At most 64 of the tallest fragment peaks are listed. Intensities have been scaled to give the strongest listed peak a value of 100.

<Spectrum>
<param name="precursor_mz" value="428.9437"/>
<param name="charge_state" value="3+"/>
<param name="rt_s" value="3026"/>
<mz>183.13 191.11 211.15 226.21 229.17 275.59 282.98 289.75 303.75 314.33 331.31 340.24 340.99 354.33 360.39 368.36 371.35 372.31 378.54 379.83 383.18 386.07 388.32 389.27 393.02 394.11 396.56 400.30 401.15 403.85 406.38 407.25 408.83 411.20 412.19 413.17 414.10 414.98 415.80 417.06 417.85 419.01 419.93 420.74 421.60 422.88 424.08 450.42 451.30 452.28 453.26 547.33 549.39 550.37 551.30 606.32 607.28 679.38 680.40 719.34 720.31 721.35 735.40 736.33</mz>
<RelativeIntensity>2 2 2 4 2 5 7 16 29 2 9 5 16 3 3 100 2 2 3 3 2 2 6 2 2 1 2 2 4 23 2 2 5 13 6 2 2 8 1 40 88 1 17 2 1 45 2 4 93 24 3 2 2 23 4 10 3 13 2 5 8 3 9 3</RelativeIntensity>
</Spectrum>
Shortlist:
1. (tmtpro)-FLRLYLR [0.25]
2. (tmtpro)-TLSGGIK(tmtpro) at M+1 [0.10]
3. other [0.65]
The fragments do not clearly separate these candidates.
Precursor neutral mass: 1283.809 Da
Explained peaks for the first candidate:
mz,ion
417.06,y6++
422.88,precursor-H2O+++
451.30,y3
720.31,y5

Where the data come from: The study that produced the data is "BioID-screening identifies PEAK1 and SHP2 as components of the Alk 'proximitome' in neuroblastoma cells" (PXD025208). The sample material stems from Homo sapiens. Conditions of this sample: strain: neuroblastoma cell line expressing inducible ALK-BirA*; material: cells; extract: streptavidin pull-down of biotinylated proteins. Cleavage enzyme: trypsin. The instrument was Orbitrap Fusion Lumos, and the fragmentation method was CID. MS2 resolution: low (0.5 m/z tolerance).